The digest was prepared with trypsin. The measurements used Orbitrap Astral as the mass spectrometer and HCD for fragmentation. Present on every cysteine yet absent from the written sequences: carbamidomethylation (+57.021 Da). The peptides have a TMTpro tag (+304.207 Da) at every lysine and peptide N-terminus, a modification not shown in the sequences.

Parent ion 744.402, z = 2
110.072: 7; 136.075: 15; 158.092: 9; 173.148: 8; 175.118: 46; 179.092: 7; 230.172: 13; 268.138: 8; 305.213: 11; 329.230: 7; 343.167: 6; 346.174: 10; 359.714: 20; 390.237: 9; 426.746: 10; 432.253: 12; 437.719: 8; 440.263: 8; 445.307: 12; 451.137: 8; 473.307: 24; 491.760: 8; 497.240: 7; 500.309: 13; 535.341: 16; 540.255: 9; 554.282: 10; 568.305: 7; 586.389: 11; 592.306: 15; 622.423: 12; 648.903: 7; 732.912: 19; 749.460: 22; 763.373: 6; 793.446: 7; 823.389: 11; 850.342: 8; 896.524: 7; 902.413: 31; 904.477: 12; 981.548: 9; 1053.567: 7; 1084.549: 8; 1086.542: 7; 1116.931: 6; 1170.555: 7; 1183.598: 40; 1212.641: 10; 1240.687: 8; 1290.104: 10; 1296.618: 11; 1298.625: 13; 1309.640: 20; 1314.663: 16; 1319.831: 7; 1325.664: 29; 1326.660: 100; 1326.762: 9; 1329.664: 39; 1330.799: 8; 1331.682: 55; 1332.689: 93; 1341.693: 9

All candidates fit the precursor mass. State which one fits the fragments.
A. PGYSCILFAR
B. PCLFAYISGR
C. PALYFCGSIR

Option C.

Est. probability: 99%
Fragment matches: 136.075 (imm(Y)), 158.092 (y1-NH3), 175.118 (y1), 305.213 (cleaved tag), 432.253 (y4), 445.307 (a2), 473.307 (b2), 586.389 (b3), 749.460 (b4), 896.524 (b5), 902.413 (y7), 1086.542 (y9)